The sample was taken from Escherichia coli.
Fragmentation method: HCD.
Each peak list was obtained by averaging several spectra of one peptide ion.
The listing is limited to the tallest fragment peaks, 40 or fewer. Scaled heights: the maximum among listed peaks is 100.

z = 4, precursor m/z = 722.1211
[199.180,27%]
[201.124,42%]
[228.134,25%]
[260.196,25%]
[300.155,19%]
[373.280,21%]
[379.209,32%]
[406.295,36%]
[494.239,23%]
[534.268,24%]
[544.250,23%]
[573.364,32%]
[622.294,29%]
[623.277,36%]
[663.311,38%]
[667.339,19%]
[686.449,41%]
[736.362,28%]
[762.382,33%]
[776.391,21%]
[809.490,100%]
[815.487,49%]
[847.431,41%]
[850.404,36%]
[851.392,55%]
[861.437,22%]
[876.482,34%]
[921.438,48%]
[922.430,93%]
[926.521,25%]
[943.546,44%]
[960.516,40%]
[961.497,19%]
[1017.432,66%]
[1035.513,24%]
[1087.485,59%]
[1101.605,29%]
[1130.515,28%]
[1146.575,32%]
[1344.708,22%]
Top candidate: SVNDVKADEQ[Deamidated]ILDIGDASAQELAEILK (65%); SVN[Deamidated]DVKADEQILDIGDASAQELAEILK (25%)
The fragments leave the site open.
Protein's organism: Escherichia coli
Marked peaks (first sequence):
[199.180,27%] <unassigned>
[201.124,42%] <unassigned>
[228.134,25%] <unassigned>
[260.196,25%] <y2>
[300.155,19%] <unassigned>
[373.280,21%] <y3>
[379.209,32%] <unassigned>
[406.295,36%] <unassigned>
[494.239,23%] <unassigned>
[534.268,24%] <unassigned>
[544.250,23%] <b10 2+>
[573.364,32%] <y5>
[622.294,29%] <unassigned>
[623.277,36%] <unassigned>
[663.311,38%] <unassigned>
[667.339,19%] <unassigned>
[686.449,41%] <y6>
[736.362,28%] <unassigned>
[762.382,33%] <b14-H2O 2+>
[776.391,21%] <unassigned>
[809.490,100%] <unassigned>
[815.487,49%] <y7>
[847.431,41%] <unassigned>
[850.404,36%] <unassigned>
[851.392,55%] <unassigned>
[861.437,22%] <unassigned>
[876.482,34%] <unassigned>
[921.438,48%] <unassigned>
[922.430,93%] <unassigned>
[926.521,25%] <y8-NH3>
[943.546,44%] <y8>
[960.516,40%] <unassigned>
[961.497,19%] <unassigned>
[1017.432,66%] <unassigned>
[1035.513,24%] <unassigned>
[1087.485,59%] <b10>
[1101.605,29%] <y10>
[1130.515,28%] <unassigned>
[1146.575,32%] <unassigned>
[1344.708,22%] <y13>